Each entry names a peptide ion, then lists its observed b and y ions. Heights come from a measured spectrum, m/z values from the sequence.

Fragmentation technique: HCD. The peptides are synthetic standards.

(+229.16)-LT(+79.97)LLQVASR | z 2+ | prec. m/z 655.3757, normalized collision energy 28
mz:175.1190 height:230 label:y1
mz:262.1510 height:90 label:y2
mz:333.1881 height:170 label:y3
mz:343.2543 height:420 label:b1
mz:432.2565 height:160 label:y4
mz:524.2683 height:450 label:b2
mz:560.3151 height:250 label:y5
mz:637.3524 height:200 label:b3
mz:673.3992 height:340 label:y6
mz:750.4364 height:140 label:b4
mz:786.4832 height:999 label:y7
mz:878.4950 height:140 label:b5
mz:967.4973 height:30 label:y8
mz:977.5634 height:70 label:b6
mz:1048.6005 height:60 label:b7
mz:1135.6326 height:30 label:b8

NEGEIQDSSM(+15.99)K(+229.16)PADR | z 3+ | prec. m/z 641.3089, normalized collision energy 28
mz:175.1190 height:180 label:y1
mz:244.0928 height:708 label:b2
mz:301.1143 height:125 label:b3
mz:408.2505 height:55 label:y5^2
mz:430.1569 height:305 label:b4
mz:458.2358 height:250 label:y4
mz:481.7682 height:28 label:y6^2
mz:525.2842 height:83 label:y7^2
mz:543.2409 height:55 label:b5
mz:568.8002 height:278 label:y8^2
mz:626.3137 height:389 label:y9^2
mz:690.3430 height:638 label:y10^2
mz:746.8850 height:527 label:y11^2
mz:811.4063 height:153 label:y12^2
mz:839.9170 height:999 label:y13^2

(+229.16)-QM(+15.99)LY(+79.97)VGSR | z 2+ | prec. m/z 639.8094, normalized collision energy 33
mz:175.1190 height:999 label:y1
mz:262.1510 height:460 label:y2
mz:319.1725 height:320 label:y3
mz:358.2288 height:979 label:b1
mz:418.2408 height:160 label:y4
mz:505.2642 height:220 label:b2
mz:618.3483 height:310 label:b3
mz:661.2705 height:210 label:y5
mz:774.3546 height:190 label:y6
mz:861.3779 height:180 label:b4
mz:921.3900 height:130 label:y7
mz:960.4464 height:200 label:b5
mz:1017.4678 height:150 label:b6
mz:1104.4998 height:100 label:b7

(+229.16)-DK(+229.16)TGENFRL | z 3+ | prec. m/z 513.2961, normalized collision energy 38
mz:132.1019 height:70 label:y1
mz:288.2030 height:40 label:y2
mz:345.1971 height:250 label:b1
mz:351.7312 height:120 label:b2^2
mz:402.2550 height:110 label:b3^2
mz:430.7657 height:140 label:b4^2
mz:435.2714 height:40 label:y3
mz:495.2870 height:569 label:b5^2
mz:549.3143 height:140 label:y4
mz:552.3085 height:999 label:b6^2
mz:597.3456 height:340 label:y8^2
mz:625.8427 height:370 label:b7^2
mz:678.3569 height:30 label:y5
mz:735.3784 height:80 label:y6
mz:836.4261 height:90 label:y7